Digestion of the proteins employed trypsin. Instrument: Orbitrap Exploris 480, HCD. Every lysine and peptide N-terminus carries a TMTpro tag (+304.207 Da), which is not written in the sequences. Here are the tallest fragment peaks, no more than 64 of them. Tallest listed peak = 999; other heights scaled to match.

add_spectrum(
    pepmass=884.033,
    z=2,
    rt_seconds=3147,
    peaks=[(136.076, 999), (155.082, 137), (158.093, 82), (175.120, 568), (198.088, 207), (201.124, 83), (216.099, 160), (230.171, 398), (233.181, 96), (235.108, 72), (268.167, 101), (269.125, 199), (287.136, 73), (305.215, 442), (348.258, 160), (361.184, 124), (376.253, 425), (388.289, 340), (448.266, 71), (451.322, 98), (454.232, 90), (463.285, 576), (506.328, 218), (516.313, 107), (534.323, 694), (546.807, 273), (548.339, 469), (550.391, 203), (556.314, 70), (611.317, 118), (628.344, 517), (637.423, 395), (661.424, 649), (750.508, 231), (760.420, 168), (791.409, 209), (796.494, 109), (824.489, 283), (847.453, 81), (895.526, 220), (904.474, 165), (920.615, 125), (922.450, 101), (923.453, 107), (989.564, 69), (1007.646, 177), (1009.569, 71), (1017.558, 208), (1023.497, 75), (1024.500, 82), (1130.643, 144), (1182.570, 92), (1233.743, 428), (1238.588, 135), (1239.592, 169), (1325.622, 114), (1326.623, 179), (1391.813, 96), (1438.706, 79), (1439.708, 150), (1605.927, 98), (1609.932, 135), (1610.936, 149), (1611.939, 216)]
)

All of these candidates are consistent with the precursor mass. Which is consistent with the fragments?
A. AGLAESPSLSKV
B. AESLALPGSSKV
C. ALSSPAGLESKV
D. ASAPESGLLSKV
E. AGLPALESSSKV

Result: D, ASAPESGLLSKV.

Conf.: 0.99
Interpreted peaks: [(305.22, "whole tag"), (348.26, "a1"), (376.25, "b1"), (463.29, "b2"), (506.33, "a3"), (516.31, "b3-18"), (534.32, "b3"), (550.39, "y2"), (637.42, "y3"), (750.51, "y4"), (760.42, "b5"), (847.45, "b6"), (904.47, "b7"), (920.62, "y6"), (989.56, "a8"), (1007.65, "y7"), (1017.56, "b8"), (1130.64, "b9"), (1233.74, "y9"), (1391.81, "y11")]